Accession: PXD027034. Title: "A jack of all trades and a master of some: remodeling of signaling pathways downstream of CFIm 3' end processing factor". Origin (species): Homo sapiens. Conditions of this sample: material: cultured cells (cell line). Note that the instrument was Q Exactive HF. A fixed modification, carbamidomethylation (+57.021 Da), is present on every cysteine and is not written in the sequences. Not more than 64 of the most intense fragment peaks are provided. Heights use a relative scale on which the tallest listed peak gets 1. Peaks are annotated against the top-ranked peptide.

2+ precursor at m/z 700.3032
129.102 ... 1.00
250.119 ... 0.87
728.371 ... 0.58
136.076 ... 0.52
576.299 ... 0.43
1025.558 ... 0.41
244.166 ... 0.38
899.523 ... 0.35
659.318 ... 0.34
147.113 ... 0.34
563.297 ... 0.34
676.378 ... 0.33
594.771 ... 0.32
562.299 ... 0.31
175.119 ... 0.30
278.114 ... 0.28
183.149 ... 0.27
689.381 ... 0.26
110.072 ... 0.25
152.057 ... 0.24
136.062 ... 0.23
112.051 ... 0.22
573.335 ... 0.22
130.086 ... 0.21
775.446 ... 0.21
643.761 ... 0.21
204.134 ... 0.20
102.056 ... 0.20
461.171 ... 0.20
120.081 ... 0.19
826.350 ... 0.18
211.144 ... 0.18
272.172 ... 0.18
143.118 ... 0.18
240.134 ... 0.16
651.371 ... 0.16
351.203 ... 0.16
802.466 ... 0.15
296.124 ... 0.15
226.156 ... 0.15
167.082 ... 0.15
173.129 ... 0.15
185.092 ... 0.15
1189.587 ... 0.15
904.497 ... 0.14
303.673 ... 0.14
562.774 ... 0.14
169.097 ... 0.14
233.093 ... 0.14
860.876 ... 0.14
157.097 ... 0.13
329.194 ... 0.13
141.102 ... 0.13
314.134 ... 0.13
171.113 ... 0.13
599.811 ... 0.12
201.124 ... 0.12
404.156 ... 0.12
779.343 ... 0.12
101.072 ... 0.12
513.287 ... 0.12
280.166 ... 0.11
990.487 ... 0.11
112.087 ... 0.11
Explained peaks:
| m/z | ion |
|---|---|
| 102.056 | immonium E |
| 120.081 | immonium F |
| 129.102 | y1-H2O |
| 130.086 | y1-NH3 |
| 147.113 | y1 |
| 183.149 | a2 |
| 204.134 | y2 |
| 211.144 | b2 |
| 280.166 | b3-H2O |
| 296.124 | int PSE-H2O |
| 314.134 | int PSE |
| 351.203 | y3 |
| 461.171 | int PSEM[Oxidation] |
| 562.299 | y5 |
| 594.771 | y11-H3PO4 2+ |
| 643.761 | y11 2+ |
| 728.371 | y7-H3PO4 |
| 826.350 | y7 |
Potential peptides:
  IPSEM[Oxidation]PS[Phospho]PNFGK: 99%
PTMs: oxidation on M5 and phosphorylation on S7; Elemental formula: C58H91N14O22PS; Intensity explained: 33%; Cleavages seen: 7 of 11; Species: Homo sapiens